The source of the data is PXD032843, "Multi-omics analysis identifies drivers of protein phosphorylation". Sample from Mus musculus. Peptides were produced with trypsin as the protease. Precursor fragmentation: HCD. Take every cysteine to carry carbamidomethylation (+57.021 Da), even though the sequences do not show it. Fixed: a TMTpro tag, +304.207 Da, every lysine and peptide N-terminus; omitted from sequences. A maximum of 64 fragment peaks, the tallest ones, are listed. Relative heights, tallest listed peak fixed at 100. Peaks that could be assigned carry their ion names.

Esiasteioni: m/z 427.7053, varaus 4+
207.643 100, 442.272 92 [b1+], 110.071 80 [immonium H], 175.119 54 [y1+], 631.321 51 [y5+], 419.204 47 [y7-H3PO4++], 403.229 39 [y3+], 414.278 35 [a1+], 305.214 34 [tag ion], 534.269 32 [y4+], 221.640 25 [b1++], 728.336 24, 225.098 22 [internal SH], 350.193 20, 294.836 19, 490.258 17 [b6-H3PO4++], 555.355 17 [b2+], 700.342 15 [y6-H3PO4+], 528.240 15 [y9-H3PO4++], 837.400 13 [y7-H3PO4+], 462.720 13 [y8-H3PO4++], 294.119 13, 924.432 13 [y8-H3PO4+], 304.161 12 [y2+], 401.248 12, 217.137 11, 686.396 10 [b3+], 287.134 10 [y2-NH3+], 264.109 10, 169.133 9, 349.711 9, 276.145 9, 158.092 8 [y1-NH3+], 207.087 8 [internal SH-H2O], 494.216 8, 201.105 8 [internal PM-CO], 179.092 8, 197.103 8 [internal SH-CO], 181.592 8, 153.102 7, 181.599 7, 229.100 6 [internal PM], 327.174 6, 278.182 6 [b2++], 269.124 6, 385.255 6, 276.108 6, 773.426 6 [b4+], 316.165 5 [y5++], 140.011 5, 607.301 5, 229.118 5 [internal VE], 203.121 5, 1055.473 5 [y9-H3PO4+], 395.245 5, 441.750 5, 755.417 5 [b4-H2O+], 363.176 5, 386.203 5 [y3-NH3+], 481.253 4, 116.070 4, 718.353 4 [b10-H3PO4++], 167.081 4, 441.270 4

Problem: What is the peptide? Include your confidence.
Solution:
- HIMSHS[+79.9663]PMVER, 99%

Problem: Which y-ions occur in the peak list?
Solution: y1, y2, y3, y4 and y5.

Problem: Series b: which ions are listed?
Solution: b1, b2, b3 and b4.